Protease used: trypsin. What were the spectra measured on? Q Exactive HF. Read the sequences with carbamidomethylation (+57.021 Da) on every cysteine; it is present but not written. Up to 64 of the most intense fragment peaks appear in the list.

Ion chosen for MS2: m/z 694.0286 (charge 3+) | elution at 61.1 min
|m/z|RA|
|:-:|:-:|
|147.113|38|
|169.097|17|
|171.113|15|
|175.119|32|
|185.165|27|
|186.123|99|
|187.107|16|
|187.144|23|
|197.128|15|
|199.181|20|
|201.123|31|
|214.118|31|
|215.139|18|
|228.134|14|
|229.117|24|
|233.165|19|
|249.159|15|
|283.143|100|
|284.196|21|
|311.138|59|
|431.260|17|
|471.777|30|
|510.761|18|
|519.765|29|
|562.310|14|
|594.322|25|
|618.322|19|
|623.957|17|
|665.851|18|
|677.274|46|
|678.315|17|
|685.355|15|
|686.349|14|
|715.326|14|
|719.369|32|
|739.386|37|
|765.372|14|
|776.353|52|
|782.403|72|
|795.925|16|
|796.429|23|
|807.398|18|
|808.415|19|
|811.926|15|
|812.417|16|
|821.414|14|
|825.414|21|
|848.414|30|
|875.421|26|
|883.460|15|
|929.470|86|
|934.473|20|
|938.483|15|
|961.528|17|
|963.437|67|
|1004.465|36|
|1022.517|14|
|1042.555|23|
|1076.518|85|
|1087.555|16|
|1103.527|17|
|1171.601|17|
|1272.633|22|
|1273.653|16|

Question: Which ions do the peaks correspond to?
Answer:
| m/z | ion |
|---|---|
| 147.113 | y1 |
| 186.123 | a2 |
| 214.118 | b2 |
| 431.260 | y4 |
| 510.761 | b9-H2O^2 |
| 519.765 | b9^2 |
| 594.322 | y5 |
| 678.315 | b6-NH3 |
| 765.372 | y7-NH3 |
| 782.403 | y7 |
| 825.414 | b14^2 |
| 883.460 | y15^2 |
| 929.470 | y8 |
| 1042.555 | y9 |
| 1171.601 | y10 |
| 1272.633 | y11 |

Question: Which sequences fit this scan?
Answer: NVTKDHITEIFSTYGNIK
Confidence: 0.99

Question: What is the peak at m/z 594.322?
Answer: m/z 594.322 is due to y5, that is, the last 5 residues (YGNIK), charge 1+.

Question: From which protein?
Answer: RRM domain-containing protein (A0A7M7QN73), residues 266 to 283.